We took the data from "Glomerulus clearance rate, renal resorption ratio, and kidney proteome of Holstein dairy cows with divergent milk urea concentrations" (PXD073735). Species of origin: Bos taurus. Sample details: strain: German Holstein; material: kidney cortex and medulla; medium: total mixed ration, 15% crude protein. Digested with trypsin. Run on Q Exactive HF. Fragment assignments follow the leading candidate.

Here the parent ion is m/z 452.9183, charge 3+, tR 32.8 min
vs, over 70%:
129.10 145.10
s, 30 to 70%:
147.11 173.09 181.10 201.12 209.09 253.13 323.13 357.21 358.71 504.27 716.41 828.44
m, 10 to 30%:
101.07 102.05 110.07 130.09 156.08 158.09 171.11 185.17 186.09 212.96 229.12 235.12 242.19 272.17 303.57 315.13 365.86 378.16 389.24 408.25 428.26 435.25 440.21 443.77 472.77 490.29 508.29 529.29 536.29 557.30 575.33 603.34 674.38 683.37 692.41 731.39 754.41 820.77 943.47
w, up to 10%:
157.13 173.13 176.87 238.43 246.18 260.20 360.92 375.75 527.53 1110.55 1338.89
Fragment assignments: 102.05 = imm. E, 129.10 = y1-H2O, 130.09 = y1-NH3, 145.10 = a2, 147.11 = y1, 173.09 = b2, 357.21 = int LKD, 389.24 = y3, 440.21 = int PGAVD, 504.27 = y4, 536.29 = y10++, 603.34 = y5, 674.38 = y6, 683.37 = b7, 731.39 = y7, 754.41 = b8, 828.44 = y8, 943.47 = y9
Possible peptides: {"TALKDPGAVDLEK": 0.98}
Cleavages seen: 10 of 12 | Species: Bos taurus | Observed mass: 1355.733 Da